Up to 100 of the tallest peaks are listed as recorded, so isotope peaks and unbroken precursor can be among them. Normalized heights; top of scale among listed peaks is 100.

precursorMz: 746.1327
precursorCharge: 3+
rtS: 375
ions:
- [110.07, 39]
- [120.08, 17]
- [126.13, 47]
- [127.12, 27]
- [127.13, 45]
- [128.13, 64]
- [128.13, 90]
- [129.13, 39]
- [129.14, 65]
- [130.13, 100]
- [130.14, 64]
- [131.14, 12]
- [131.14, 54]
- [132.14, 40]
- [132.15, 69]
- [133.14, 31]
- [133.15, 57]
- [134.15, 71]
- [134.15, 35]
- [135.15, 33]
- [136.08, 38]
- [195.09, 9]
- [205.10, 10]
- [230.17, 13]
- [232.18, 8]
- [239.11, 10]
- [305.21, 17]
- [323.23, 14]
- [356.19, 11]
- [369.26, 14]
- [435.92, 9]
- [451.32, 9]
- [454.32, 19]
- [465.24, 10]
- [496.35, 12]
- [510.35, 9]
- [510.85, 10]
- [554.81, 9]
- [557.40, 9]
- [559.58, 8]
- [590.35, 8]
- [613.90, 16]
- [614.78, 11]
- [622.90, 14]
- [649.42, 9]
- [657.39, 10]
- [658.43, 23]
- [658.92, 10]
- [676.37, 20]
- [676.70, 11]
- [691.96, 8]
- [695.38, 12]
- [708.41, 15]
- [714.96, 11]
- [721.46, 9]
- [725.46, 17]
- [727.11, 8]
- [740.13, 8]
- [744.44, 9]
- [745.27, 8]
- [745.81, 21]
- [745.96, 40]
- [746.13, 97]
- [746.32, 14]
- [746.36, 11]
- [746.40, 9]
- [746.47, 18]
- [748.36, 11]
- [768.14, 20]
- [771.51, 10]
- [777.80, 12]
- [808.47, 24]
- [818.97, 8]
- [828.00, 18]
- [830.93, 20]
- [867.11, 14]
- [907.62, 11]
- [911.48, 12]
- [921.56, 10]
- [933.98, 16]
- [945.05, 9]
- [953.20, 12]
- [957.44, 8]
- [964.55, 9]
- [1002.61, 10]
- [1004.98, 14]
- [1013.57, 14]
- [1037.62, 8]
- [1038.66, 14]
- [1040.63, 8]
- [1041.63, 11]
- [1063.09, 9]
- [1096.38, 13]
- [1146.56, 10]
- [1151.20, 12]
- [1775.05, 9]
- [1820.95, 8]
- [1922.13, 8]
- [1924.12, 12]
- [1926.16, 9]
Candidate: [TMTpro]-K[TMTpro]LGIHSALLDEK[TMTpro] - 0.99
Modifications: a TMTpro tag on the N-terminus, a TMTpro tag on K1 and a TMTpro tag on K12
Calculated mass: 2235.3772 Da
Mass error: -0.4 ppm
Intensity explained: 62%
Cleavages seen: 8 of 11
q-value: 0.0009
Observed mass: 2235.376 Da
Annotated peaks:
451.32 → y1
695.38 → y3
808.47 → y4
921.56 → y5
369.26 → b1++
907.62 → b3
454.32 → b3++
510.85 → b4++
622.90 → b6++
658.43 → b7++
714.96 → b8++
771.51 → b9++
613.90 → b6-H2O++
649.42 → b7-H2O++
740.13 → parent-H2O+++
746.13 → parent+++
110.07 → immonium H
305.21 → tag ion
126.13 → tag reporter
127.12 → tag reporter
127.13 → tag reporter
128.13 → tag reporter
128.13 → tag reporter
129.13 → tag reporter
129.14 → tag reporter
130.13 → tag reporter
130.14 → tag reporter
131.14 → tag reporter
131.14 → tag reporter
132.14 → tag reporter
132.15 → tag reporter
133.14 → tag reporter
133.15 → tag reporter
134.15 → tag reporter
134.15 → tag reporter
135.15 → tag reporter

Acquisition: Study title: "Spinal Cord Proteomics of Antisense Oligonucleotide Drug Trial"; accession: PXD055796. This one is from Homo sapiens. Experimental condition: run type: fraction series; material: spinal cord tissue; extract: high-pH reversed-phase peptide fraction; fraction: 25. Enzymatic digestion was performed using trypsin. Spectra were acquired by HCD fragmentation; the instrument was Orbitrap Astral.